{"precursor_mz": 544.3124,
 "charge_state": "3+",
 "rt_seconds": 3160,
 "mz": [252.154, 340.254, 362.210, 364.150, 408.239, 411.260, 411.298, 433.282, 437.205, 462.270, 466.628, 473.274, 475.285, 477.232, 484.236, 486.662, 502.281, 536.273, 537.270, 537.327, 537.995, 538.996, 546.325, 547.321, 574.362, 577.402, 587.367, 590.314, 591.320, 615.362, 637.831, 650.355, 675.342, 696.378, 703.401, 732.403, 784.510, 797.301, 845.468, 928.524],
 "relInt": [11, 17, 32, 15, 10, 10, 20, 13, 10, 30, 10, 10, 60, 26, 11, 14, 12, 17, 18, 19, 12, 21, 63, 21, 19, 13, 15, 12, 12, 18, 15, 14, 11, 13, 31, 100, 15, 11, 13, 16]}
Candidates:
  IILAYEPVWAIGTGK	0.99
Modified residues: none | Theoretical neutral mass: 1629.9130 Da | Mass error: +1.4 ppm | Intensity explained: 51% | Cleavages seen: 8 of 14 | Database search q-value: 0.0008 | Neutral mass: 1629.915 Da
Matched peaks:
362.210	y4+
475.285	y5+
546.325	y6+
732.403	y7+
928.524	y9+
340.254	b3+
411.298	b4+
574.362	b5+
703.401	b6+
637.831	y12-NH3++
364.150	int. AYE
477.232	int. LAYE

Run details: The sample comes from Phocaeicola dorei CL02T00C15. Sample conditions: strain: CL02T00C15; medium: SAB+ broth. The enzyme used for digestion was trypsin. MS/MS acquired on timsTOF Pro.